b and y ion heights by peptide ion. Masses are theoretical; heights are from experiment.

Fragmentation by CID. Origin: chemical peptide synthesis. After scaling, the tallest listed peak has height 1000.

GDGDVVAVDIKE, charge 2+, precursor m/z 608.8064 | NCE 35
276.155	320 y2
345.104	90 b4
389.239	290 y3
444.173	390 b5
504.266	1000 y4
522.782	30 y10++
535.280	160 b11++
543.241	380 b6
603.335	20 y5
614.278	40 b7
674.372	690 y6
713.346	680 b8
773.440	730 y7
828.373	170 b9
872.509	130 y8
941.457	480 b10
987.536	10 y9
1044.557	40 y10
1069.552	160 b11

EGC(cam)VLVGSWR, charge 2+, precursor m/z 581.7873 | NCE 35
175.119	37 y1
187.071	24 b2
302.664	49 y5++
347.102	61 b3
359.206	24 y6++
361.198	73 y2
446.170	61 b4
448.230	110 y3
488.755	61 y8++
505.252	1000 y4
517.266	61 y9++
559.254	390 b5
604.320	427 y5
658.323	305 b6
715.344	61 b7
717.404	317 y6
802.376	49 b8
816.473	134 y7
1033.525	85 y9

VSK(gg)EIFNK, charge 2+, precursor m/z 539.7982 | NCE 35
279.648	10 b4++
409.724	140 b6++
466.745	10 b7++
490.264	1000 y7++
521.308	410 y4
558.288	140 b4
650.351	800 y5
671.372	410 b5
818.441	320 b6
892.489	400 y6
932.484	180 b7
979.521	220 y7